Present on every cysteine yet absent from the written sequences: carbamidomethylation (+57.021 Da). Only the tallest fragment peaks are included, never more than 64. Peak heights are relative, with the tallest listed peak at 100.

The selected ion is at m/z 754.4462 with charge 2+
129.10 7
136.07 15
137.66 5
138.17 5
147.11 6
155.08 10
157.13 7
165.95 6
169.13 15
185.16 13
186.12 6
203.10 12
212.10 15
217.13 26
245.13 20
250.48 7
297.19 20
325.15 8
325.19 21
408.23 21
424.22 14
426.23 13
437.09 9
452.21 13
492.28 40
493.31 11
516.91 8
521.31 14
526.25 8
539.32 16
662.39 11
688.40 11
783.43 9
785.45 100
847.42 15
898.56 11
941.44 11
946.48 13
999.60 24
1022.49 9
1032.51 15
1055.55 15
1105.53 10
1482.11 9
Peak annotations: 129.10 (y1-H2O); 147.11 (y1); 157.13 (a2); 212.10 (int PGG); 325.19 (int LPGG); 426.23 (int PGGLT); 492.28 (y4); 539.32 (int PGGLTL); 662.39 (y13++); 688.40 (y6); 785.45 (y7); 898.56 (y8); 999.60 (y9)
Candidate peptides:
- ALPGGLTLPPVPFTK (very strong)
Mods: none | Elemental formula: C73H118N16O18 | Precursor error: -2.1 ppm | Matched intensity: 43% | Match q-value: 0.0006 | From protein: Trafficking protein particle complex subunit 9 (TRAPPC9, Q96Q05) | Species: Homo sapiens | Observed mass: 1506.878 Da

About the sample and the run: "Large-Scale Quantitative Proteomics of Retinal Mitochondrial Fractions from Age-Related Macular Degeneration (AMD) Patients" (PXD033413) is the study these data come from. Species sampled: Homo sapiens. The sample: material: retinal pigment epithelium, organelle-enriched fraction; clinical group: no AMD (Minnesota Grading System stage 1). Digestion was done with trypsin. The instrument in this experiment was Orbitrap Fusion Lumos.